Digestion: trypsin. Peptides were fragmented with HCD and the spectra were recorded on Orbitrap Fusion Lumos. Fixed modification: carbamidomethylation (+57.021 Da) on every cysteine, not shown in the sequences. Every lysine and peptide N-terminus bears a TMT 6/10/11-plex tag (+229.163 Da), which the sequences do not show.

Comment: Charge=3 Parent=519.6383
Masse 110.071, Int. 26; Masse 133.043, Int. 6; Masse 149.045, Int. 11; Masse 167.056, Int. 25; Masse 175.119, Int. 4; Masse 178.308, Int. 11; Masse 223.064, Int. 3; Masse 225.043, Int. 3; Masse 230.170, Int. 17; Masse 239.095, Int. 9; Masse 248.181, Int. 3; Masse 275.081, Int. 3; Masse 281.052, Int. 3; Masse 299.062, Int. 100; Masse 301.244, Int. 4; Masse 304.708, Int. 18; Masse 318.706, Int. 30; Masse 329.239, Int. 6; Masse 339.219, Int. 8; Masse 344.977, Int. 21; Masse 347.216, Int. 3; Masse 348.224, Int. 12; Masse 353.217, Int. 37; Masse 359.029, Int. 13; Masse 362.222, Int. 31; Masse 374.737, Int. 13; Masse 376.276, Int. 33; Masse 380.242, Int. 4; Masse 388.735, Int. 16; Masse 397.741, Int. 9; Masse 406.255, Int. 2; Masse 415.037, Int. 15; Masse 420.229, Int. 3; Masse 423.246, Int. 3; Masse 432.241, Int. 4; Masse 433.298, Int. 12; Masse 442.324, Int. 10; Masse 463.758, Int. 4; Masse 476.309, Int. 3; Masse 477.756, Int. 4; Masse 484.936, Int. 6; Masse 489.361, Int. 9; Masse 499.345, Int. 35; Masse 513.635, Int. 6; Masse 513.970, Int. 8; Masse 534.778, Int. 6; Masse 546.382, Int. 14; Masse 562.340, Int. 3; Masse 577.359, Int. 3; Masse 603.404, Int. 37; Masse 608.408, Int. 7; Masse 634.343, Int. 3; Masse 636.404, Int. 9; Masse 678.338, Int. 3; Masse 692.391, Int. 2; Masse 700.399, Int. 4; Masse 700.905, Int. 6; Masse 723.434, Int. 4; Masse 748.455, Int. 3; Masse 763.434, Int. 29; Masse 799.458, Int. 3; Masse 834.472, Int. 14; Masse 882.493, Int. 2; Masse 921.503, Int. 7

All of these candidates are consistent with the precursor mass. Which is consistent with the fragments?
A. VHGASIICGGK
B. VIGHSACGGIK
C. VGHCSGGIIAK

Chosen: B (VIGHSACGGIK). Looking at matched b and y ions, we get 5 for A, 17 for B and 2 for C.

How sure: very high, 99%
Fragment annotation:
| m/z | ion |
|---|---|
| 110.071 | imm. H |
| 133.043 | imm. C(cam) |
| 230.170 | whole tag |
| 275.081 | int. CGG |
| 301.244 | a1+ |
| 318.706 | b4++ |
| 329.239 | b1+ |
| 353.217 | b5-H2O++ |
| 362.222 | b5++ |
| 376.276 | y1+ |
| 388.735 | b6-H2O++ |
| 397.741 | b6++ |
| 442.324 | b2+ |
| 477.756 | b7++ |
| 489.361 | y2+ |
| 499.345 | b3+ |
| 513.635 | precursor-H2O+++ |
| 513.970 | precursor-H2O+++ M+1 |
| 534.778 | b9++ |
| 546.382 | y3+ |
| 603.404 | y4+ |
| 608.408 | a4+ |
| 636.404 | b4+ |
| 723.434 | b5+ |
| 763.434 | y5+ |
| 834.472 | y6+ |
| 921.503 | y7+ |